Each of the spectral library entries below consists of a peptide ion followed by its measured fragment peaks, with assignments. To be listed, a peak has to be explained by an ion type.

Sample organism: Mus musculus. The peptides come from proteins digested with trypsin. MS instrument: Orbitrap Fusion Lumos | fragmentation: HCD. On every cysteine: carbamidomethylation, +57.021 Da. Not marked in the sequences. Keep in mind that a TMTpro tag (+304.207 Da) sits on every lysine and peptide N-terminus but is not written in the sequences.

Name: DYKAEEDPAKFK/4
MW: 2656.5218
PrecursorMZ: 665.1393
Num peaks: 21
120.081 3 immonium F
305.215 14 tag ion
420.241 20 b1
451.320 27 y1
508.308 4 b3^2+
515.851 3 y3^2+
543.826 4 b4^2+
551.369 3 y4^2+
598.390 18 y2
599.895 100 y5^2+
608.351 4 b5^2+
660.630 3 prec-18^4+
672.869 6 b6^2+
687.389 6 b10^3+
721.926 3 y7^2+
730.383 77 b7^2+
746.772 7 y11^3+
778.907 4 b8^2+
821.967 3 y9^2+
1198.778 11 y5
1459.759 13 b7
Conf.: very strong

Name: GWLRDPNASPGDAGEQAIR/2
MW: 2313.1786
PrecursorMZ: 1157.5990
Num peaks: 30
158.092 4 y1-17
175.119 34 y1
258.109 3 EQ internal
315.131 4 GEQ internal
362.236 5 b1
386.168 4 AGEQ internal
487.299 20 y4
548.316 9 b2
661.401 4 b3
744.401 100 y7
785.902 5 b12^2+
786.401 9 b12^2+ M+1
800.475 4 b4-17
817.502 9 b4
915.502 19 b5-17
932.528 71 b5
978.485 4 b16^2+
978.985 9 b16^2+ M+1
996.473 5 y10-17
1013.503 12 y10
1126.591 4 b7-17
1149.090 22 prec-17^2+
1149.588 44 prec-17^2+ M+1
1301.692 5 b9
1364.663 3 y14-18
1365.647 7 y14-17
1382.668 47 y14
1383.672 52 y14 M+1
1570.801 24 b12
1571.800 30 b12 M+1
Conf.: very strong